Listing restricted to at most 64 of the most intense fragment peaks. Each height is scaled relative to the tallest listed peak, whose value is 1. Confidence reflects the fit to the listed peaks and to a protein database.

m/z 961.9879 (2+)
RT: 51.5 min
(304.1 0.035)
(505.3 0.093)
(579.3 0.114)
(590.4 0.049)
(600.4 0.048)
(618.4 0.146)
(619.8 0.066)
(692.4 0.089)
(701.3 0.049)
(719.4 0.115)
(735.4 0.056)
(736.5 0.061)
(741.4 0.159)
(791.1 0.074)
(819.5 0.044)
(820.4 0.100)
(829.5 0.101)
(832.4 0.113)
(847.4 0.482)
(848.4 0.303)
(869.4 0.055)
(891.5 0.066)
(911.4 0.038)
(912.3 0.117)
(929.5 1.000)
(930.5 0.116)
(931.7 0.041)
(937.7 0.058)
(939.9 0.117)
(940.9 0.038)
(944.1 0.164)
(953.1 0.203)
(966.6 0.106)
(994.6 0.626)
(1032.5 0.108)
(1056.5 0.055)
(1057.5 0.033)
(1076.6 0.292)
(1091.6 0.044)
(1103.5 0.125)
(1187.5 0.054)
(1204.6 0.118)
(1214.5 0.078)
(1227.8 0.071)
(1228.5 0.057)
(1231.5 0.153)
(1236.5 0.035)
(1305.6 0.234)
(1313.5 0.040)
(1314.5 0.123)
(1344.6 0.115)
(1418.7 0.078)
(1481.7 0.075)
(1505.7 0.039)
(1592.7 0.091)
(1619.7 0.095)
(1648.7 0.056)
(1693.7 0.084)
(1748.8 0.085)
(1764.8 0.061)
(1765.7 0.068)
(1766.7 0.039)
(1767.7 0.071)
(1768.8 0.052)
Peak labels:
304.1  y2+ +ER
735.4  y6+
832.4  y7+ +P
929.5  y8+ +P
1076.6  y9+ +F
1204.6  y10+ +Q
1305.6  y11+ +T
1418.7  y12+ +L
1505.7  y13+ +S
1592.7  y14+ +S
505.3  b3+ +[+229.1629]-TSS
618.4  b4+ +L
719.4  b5+ +T
847.4  b6+ +Q
994.6  b7+ +F
1091.6  b8+ +P
1619.7  b13+
1748.8  b14+ +E
911.4  y8-H2O+
1187.5  y10-NH3+
600.4  b4-H2O+
829.5  b6-H2O+
590.4  a4+
819.5  a6+
966.6  a7+
953.1  p-H2O++
848.4  b6+ M+1
930.5  y8+ M+1
Leading candidate: [+229.1629]-TSSLTQFPPSQSEER - almost certain
Elemental formula: C79[13C]4H132N21[15N]O30
Calculated mass: 1921.9584 Da
Explained intensity: 63%
Bond coverage: 11 of 14
From protein: Ran-binding protein 3 (RANBP3, Q9H6Z4)
Residues: 124-138
Precursor neutral mass: 1921.961 Da

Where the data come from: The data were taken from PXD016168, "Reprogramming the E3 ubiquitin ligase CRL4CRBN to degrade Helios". In terms of species, the sample is from Homo sapiens. Sample details: run type: fraction series; strain: Jurkat; material: cells; health: T-cell acute lymphoblastic leukemia cell line; time: 4 hours; tmt channels: vehicle (DMSO) x3, ALV1 1 µM, ALV2 1 µM; fraction: 4. The digestion used trypsin. Spectra were acquired by CID fragmentation; the instrument was Orbitrap Fusion Lumos. Fragment m/z values are accurate only to about 0.5.